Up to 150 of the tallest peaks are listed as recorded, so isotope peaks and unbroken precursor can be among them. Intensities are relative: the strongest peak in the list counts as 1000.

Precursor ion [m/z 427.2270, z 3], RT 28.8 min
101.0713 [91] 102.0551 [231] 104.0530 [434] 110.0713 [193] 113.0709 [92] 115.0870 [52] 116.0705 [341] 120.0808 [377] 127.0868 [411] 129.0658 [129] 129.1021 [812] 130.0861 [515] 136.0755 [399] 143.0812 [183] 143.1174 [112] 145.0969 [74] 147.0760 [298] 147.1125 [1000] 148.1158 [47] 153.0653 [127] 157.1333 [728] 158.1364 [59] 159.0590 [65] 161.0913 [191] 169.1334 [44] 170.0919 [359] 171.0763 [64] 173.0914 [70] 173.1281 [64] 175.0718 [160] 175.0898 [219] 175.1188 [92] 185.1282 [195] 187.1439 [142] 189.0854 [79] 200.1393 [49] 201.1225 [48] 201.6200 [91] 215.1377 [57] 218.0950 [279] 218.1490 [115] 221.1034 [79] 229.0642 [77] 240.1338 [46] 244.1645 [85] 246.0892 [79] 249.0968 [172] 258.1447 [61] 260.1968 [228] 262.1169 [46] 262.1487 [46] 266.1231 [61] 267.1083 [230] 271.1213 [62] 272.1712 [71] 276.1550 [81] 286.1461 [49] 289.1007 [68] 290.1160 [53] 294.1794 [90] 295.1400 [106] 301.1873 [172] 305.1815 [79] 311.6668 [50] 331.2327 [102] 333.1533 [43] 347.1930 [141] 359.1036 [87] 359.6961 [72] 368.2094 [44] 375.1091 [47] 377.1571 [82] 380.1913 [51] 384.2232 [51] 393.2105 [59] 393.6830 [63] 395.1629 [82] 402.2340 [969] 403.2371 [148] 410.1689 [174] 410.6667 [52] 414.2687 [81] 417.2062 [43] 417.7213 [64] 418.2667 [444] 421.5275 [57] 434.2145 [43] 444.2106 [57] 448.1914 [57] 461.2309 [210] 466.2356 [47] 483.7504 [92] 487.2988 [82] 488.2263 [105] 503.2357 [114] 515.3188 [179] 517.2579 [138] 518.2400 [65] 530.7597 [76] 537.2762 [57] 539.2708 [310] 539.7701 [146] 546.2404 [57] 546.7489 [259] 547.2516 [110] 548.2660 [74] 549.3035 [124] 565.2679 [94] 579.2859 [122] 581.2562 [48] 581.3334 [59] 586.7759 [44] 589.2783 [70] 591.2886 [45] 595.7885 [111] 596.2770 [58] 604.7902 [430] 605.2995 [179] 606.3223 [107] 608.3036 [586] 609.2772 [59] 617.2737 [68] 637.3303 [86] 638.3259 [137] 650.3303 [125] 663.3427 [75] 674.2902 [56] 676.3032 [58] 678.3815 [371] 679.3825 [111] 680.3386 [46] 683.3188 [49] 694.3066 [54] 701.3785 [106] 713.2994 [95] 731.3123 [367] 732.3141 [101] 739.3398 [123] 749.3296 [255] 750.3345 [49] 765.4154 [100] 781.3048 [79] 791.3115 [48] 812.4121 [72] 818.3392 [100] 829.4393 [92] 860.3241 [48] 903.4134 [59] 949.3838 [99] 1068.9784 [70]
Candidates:
* ALEHQALDPSAK (0.99)
Chemical formula: C55H90N16O19; Error: +1.8 ppm; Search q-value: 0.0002; Protein match: Uncharacterized protein (AXG93_1761s1000, A0A176W1Y6); Taxon: Marchantia polymorpha; Precursor neutral mass: 1278.659 Da
Labelled peaks:
147.11	y1
218.15	y2
305.18	y3
402.23	y4
201.62	y4++
517.26	y5
701.38	y7
829.44	y8
483.75	y9++
548.27	y10++
185.13	b2
579.29	b5
650.33	b6
129.10	y1-H2O
130.09	y1-NH3
200.14	y2-H2O
201.12	y2-NH3
384.22	y4-H2O
812.41	y8-NH3
539.27	y10-H2O++
157.13	a2
377.16	internal EHQ-H2O
380.19	internal LEH
395.16	internal EHQ
101.07	Imm-Q
102.06	Imm-E
110.07	Imm-H
148.12	y1 iso1
158.14	a2 iso1
403.24	y4 iso1
539.77	y10-H2O++ iso1
Likely also present: AMREEGGMSAIK (3+, m/z 427.21): y2 260.20, y3 331.23, y4 418.27, b4 488.23, y5 549.30, y6 606.32, y7 663.34, b6 674.29, b7 731.31, b9 949.38

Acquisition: Organism(s): Marchantia polymorpha. The enzyme used for digestion was trypsin. Fragmentation: HCD; instrument: Q Exactive Plus.